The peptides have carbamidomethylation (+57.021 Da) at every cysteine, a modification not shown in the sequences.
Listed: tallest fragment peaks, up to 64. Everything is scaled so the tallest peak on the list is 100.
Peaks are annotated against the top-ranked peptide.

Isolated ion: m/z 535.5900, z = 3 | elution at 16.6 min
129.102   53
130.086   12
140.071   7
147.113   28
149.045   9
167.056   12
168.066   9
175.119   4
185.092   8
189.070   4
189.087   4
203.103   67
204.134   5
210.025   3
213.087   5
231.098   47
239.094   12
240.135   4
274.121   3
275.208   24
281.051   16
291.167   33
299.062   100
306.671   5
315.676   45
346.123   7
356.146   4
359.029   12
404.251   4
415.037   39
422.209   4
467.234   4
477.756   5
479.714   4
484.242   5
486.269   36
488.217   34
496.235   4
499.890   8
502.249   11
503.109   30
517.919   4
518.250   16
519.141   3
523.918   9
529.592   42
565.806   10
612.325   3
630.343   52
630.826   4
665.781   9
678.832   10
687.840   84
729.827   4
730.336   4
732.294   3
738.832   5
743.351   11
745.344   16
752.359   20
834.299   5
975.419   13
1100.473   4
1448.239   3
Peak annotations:
mz,ion
129.102,y(1)-H2O
130.086,y(1)-NH3
147.113,y(1)
203.103,a(2)
213.087,b(2)-H2O
231.098,b(2)
275.208,y(2)
306.671,y(5)-H2O^2
315.676,y(5)^2
346.123,b(3)
356.146,int PEE
404.251,y(3)
484.242,int PEEK
488.217,b(8)^2
529.592,p-H2O^3
565.806,y(9)^2
612.325,y(5)-H2O
630.343,y(5)
665.781,b(11)^2
678.832,y(11)-H2O^2
687.840,y(11)^2
729.827,b(12)^2
732.294,b(6)
743.351,y(12)-H2O^2
752.359,y(12)^2
975.419,b(8)
Match: TEDEKEKDPEEKK (confidence 90%)
Mods: none | Calculated monoisotopic mass: 1603.7577 Da | Precursor mass error: -5.9 ppm | Taxon: Homo sapiens

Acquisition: Source organism: Homo sapiens. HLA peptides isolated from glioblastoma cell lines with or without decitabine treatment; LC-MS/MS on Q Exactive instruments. Sample details: material: glioblastoma cell line cells. Note that fragmentation was by HCD.